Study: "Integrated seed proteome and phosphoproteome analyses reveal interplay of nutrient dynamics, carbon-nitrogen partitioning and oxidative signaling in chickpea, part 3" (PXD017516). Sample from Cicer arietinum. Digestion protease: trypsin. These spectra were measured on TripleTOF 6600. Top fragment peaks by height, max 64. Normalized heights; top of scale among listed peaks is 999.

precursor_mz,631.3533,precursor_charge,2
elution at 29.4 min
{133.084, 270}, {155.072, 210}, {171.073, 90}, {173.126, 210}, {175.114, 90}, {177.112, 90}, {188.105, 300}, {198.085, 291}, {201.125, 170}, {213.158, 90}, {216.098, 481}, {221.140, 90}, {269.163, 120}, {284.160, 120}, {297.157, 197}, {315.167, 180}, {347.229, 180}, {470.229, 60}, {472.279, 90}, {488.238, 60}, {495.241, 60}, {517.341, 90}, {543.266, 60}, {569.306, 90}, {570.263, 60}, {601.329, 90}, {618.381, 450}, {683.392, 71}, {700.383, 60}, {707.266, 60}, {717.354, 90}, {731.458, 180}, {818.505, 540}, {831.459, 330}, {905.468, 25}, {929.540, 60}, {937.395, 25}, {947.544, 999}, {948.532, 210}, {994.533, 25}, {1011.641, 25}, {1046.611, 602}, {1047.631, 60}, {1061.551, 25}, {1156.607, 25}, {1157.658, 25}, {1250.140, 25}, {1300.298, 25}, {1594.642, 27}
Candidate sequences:
1. NTVESITGIISK 99%
Mods: none
Molecular formula: C54H96N14O20
Bonds covered: 7 of 11
Precursor neutral mass: 1260.692 Da
Stretches of unproven order: N1-T2, G8-I9, I10-K12
Peak assignments: y_3 (347.229), y_5 (517.341), y_6 (618.381), y_7 (731.458), y_8 (818.505), y_9 (947.544), y_10 (1046.611), b_2 (216.098), b_3 (315.167), y_9-H2O (929.540), b_2-H2O (198.085), b_3-H2O (297.157), a_2 (188.105), TV internal (201.125)